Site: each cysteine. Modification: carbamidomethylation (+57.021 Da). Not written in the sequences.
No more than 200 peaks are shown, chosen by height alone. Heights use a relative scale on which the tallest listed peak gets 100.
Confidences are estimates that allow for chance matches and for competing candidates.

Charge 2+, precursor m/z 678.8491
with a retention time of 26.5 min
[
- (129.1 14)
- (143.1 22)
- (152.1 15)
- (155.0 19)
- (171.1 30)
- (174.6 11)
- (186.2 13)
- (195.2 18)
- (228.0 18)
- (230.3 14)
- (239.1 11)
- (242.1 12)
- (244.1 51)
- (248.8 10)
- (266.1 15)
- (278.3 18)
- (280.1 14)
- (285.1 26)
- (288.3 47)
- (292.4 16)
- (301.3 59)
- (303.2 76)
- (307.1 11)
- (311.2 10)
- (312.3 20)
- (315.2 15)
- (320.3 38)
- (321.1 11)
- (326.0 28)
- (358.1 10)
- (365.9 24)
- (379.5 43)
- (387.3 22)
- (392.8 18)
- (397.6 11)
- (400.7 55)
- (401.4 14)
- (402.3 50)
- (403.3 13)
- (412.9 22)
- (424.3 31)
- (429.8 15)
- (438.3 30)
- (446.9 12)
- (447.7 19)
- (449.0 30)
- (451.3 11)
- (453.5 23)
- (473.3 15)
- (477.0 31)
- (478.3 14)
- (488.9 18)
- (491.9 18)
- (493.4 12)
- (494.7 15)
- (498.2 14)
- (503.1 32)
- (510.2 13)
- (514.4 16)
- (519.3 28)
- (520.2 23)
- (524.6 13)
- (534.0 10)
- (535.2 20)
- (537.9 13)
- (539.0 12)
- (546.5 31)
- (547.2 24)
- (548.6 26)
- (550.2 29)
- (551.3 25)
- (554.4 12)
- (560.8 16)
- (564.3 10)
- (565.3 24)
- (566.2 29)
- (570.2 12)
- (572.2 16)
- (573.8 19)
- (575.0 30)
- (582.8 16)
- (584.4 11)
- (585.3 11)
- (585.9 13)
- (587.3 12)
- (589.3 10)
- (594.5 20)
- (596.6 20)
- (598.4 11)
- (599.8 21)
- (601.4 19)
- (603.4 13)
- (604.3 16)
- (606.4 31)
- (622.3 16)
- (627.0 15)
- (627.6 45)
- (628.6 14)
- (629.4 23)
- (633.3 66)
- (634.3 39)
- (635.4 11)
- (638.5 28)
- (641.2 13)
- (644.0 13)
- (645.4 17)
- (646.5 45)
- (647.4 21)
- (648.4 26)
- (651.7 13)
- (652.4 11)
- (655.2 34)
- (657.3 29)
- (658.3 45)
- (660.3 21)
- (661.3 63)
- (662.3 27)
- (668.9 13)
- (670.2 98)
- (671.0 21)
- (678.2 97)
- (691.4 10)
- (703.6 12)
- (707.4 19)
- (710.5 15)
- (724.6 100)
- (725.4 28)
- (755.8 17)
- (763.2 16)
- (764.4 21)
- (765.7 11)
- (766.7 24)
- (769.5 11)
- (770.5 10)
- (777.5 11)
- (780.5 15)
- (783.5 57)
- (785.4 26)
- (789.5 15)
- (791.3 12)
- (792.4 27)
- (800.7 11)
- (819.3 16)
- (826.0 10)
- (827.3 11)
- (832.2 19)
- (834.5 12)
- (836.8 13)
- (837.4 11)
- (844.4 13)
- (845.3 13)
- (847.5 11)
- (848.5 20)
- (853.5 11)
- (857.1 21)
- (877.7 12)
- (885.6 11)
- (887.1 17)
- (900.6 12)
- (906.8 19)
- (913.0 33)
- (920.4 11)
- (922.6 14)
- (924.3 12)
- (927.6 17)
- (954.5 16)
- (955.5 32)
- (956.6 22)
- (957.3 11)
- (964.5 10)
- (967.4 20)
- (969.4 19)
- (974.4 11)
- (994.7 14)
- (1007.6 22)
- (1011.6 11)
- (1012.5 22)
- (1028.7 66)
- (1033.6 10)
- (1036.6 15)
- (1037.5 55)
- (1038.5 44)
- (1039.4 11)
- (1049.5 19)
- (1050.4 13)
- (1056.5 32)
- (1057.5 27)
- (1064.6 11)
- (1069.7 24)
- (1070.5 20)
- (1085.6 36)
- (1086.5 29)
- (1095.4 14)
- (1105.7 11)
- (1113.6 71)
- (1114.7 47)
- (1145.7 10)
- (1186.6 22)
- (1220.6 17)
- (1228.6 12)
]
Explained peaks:
  129.1 y1-18
  244.1 y2
  301.3 y3
  303.2 b2-17
  320.3 b2
  402.3 y4
  403.3 y4 isotope
  633.3 b5
  670.2 prec-18(2+)
  724.6 y7
  725.4 y7 isotope
  853.5 y8
  955.5 b8
  956.6 b8 isotope
  1037.5 y10
  1038.5 y10 isotope
  1056.5 b9
  1057.5 b9 isotope
  1113.6 b10
  1114.7 b10 isotope
What it could be:
1) YRPSEPPQTGPK: 99%
Elemental formula: C60H93N17O19 | Monoisotopic mass: 1355.6834 Da | Precursor error: +0.2 ppm | Explained intensity: 21% | Bonds covered: 6 of 11 | Residues the ladder does not order: Y1-R2, P3-S4, P6-Q8, P11-K12

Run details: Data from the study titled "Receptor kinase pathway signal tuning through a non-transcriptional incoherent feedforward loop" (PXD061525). Sample from Arabidopsis thaliana. Sample conditions: treatment: CLE45 peptide; material: roots; dose: 20 nM; time: 3 h treatment; extract: anti-GFP immunoprecipitate, gel lane 15-250 kDa. Proteins were cut into peptides with trypsin. Spectrometer: Orbitrap Fusion. Expect fragment mass errors of up to 0.5 m/z.